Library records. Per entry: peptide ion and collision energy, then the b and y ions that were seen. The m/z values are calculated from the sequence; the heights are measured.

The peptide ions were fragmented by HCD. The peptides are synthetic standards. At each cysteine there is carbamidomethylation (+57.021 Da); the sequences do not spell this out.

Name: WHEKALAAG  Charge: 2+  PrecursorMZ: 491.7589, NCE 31
147.076 52 y2
218.114 15 y3
324.146 71 b2
326.664 3 b5(2+)
331.198 3 y4
383.206 10 b6(2+)
398.719 100 y8(2+)
418.724 30 b7(2+)
453.188 18 b3
454.243 15 b8(2+)
530.330 8 y6
581.283 6 b4
652.320 18 b5
659.372 38 y7
765.404 15 b6
796.431 15 y8
836.441 19 b7

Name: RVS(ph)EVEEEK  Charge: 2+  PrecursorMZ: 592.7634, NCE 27
147.113 61 y1
256.177 28 b2
276.155 100 y2
405.198 28 y3
423.175 4 b3
534.241 23 y4
552.218 11 b4
633.309 18 y5
651.286 30 b5
762.352 21 y6
780.329 43 b6
909.371 83 b7
929.350 14 y7
1038.414 58 b8

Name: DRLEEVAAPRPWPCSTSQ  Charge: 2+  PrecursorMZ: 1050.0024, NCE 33
147.076 27 y1
234.108 5 y2
272.135 7 b2
514.262 12 b4
643.305 10 b5
679.272 24 y6
710.870 5 b12(2+)
742.373 5 b6
813.410 10 b7
884.447 20 b8
962.404 7 y8
976.968 12 b17(2+)
992.489 100 y17(2+)
1137.601 7 b10
1215.557 17 y10
1286.595 7 y11
1357.632 7 y12
1456.700 7 y13

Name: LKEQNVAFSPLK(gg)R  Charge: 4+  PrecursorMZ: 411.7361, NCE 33
175.119 19 y1
242.186 5 b2
265.674 2 y3(2+)
307.169 4 b5(2+)
314.200 69 y4(2+)
356.703 5 b6(2+)
357.716 14 y5(2+)
371.229 4 b3
392.222 2 b7(2+)
417.257 42 y2
499.287 6 b4
509.272 2 b9(2+)
530.341 39 y3
613.330 22 b5
614.340 7 b11(2+)
627.394 100 y4
712.399 7 b6
714.426 58 y5
783.436 10 b7
861.494 7 y6
932.531 3 y7

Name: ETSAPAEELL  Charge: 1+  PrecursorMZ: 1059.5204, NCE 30
231.098 10 b2
245.186 10 y2
318.130 9 b3
389.167 13 b4
557.257 8 b6
671.361 100 y6
686.299 12 b7
742.398 9 y7
815.342 10 b8
928.426 8 b9

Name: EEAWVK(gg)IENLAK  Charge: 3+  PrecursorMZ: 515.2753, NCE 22
147.113 5 y1
218.150 5 y2
259.092 4 b2
287.663 1 y5(2+)
330.130 2 b3
331.234 2 y3
344.205 5 y6(2+)
429.211 2 b6(2+)
445.277 13 y4
465.274 100 y7(2+)
514.809 60 y8(2+)
516.209 3 b4
574.320 37 y5
607.848 14 y9(2+)
615.277 4 b5
643.367 16 y10(2+)
687.404 36 y6
707.888 1 y11(2+)
929.541 2 y7

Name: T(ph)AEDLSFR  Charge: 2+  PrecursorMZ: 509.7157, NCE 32
175.119 22 y1
322.187 9 y2
409.219 35 y3
419.209 3 y7(2+)
522.303 46 y4
637.330 100 y5
766.373 54 y6
837.410 62 y7

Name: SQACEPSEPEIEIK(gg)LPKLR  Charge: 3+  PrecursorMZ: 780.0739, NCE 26
175.119 4 y1
216.098 30 b2
287.135 14 b3
447.166 3 b4
513.351 8 y4
576.208 7 b5
626.435 4 y5
725.443 20 y11(2+)
789.964 2 y12(2+)
833.480 4 y13(2+)
868.573 4 y6
882.007 100 y14(2+)
946.528 21 y15(2+)
981.657 3 y7
1026.543 24 y16(2+)
1062.062 42 y17(2+)
1110.699 5 y8
1223.783 2 y9
1449.879 8 y11

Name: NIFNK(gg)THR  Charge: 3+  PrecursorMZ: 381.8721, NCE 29
156.593 2 y2(2+)
175.119 52 y1
207.116 2 y3(2+)
228.134 12 b2
312.178 40 y2
328.185 17 y4(2+)
385.207 45 y5(2+)
413.226 76 y3
458.741 100 y6(2+)
515.283 7 y7(2+)
655.363 46 y4
769.406 39 y5
916.475 8 y6

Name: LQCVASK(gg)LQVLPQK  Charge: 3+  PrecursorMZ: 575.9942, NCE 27
147.113 13 y1
242.150 60 b2
243.158 5 y4(2+)
372.224 100 y3
402.181 17 b3
485.308 33 y4
501.249 6 b4
534.332 6 y8(2+)
571.803 7 b9(2+)
572.286 10 b5
577.848 14 y9(2+)
584.377 30 y5
613.367 19 y10(2+)
621.337 5 b10(2+)
659.318 8 b6
662.901 12 y11(2+)
712.435 35 y6
726.406 11 b12(2+)
742.916 58 y12(2+)
806.946 6 y13(2+)
825.519 30 y7
901.456 11 b7
1154.689 8 y9
1225.726 12 y10